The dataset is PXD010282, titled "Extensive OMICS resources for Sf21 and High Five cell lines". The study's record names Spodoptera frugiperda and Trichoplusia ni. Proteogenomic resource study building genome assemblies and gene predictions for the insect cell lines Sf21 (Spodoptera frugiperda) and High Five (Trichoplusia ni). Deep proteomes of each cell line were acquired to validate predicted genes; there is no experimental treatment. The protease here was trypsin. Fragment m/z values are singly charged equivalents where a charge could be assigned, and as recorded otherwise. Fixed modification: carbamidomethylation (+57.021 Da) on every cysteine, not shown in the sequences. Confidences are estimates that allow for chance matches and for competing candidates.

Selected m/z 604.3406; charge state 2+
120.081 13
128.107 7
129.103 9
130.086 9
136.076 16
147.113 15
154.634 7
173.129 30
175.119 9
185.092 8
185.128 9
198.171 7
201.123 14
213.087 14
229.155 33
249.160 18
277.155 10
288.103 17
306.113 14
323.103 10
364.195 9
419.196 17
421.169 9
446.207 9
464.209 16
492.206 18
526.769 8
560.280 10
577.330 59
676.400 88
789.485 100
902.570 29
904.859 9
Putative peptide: SSMLLVSTLTR (prob. 0.99)
Modified residues: none
Precursor mass error: +2.0 ppm
Share of listed intensity explained: 51%
Observed mass: 1206.667 Da
Labelled peaks: 789.485 = y7 | 676.400 = y6 | 577.330 = y5 | 902.570 = y8 | 288.103 = b3-H2O | 419.196 = b4 | 306.113 = b3 | 175.119 = y1